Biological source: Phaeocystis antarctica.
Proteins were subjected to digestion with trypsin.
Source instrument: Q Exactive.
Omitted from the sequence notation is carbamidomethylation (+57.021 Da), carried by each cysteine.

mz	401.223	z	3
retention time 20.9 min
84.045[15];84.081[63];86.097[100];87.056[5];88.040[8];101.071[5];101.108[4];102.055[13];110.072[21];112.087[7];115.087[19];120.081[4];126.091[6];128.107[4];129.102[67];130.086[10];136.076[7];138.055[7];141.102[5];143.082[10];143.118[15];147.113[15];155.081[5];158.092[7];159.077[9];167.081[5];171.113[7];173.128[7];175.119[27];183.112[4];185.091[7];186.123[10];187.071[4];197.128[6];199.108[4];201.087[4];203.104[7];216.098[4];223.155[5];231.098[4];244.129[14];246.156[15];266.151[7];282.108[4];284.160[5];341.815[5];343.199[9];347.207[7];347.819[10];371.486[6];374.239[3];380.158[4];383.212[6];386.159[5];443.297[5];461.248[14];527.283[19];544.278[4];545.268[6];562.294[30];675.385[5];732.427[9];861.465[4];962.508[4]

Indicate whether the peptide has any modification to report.
No modification to report.

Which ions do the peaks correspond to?
y1 +R 175.119 | y2 +A 246.156 | y3 +T 347.207 | y4 +N 461.248 | y5 +T 562.294 | b2 +KD 244.129 | b5 +PSV 527.283 | y1-NH3 158.092 | y5-H2O 544.278 | y5-NH3 545.268 | a1 101.108 | internal-PSV-H2O 266.151 | internal-PSV 284.160 | imm(K-NH3) 84.081 | imm(L/I) 86.097 | imm(N) 87.056 | imm(D) 88.040 | imm(R-NH3) 112.087

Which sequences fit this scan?
KDPSVITNTAR, probability 99%

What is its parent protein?
Phosphoglycerate kinase (PANT1444_LOCUS7627, A0A7S0HHM6), residues 43 to 53; it is shared, with other genes numbering 1.